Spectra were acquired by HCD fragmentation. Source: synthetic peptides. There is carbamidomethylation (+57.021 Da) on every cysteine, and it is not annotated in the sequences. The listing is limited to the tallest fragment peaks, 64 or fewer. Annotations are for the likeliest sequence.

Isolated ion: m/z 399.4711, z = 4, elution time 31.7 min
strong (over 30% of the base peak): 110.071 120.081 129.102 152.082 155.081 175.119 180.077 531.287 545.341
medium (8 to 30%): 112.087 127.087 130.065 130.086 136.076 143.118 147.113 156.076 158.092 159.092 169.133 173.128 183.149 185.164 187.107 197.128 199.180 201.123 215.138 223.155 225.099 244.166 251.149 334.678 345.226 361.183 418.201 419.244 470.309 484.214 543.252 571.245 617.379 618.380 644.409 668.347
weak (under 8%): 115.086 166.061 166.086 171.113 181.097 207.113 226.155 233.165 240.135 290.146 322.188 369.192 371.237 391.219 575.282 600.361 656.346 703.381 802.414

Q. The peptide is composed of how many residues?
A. A total of 13 residues.

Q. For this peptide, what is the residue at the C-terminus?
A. Arginine (R).

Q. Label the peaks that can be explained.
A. y1+ at 175.119, y2+ at 290.146, y3+ at 418.201, y4+ at 531.287, y5+ at 668.347, y5++ at 334.678, y6++ at 391.219, y1-NH3+ at 158.092, b3-NH3+ at 369.192, b4-NH3+ at 484.214, b5-NH3+ at 571.245, immonium H at 110.071, immonium R-NH3 at 112.087

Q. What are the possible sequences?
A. QTRDSLLIHLQDR
Confidence: high, 99%

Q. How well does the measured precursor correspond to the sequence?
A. Calculation gives m/z 399.4720, hence an error of -2.1 ppm.

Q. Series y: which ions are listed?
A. y1, y2, y3, y4, y5 and y6.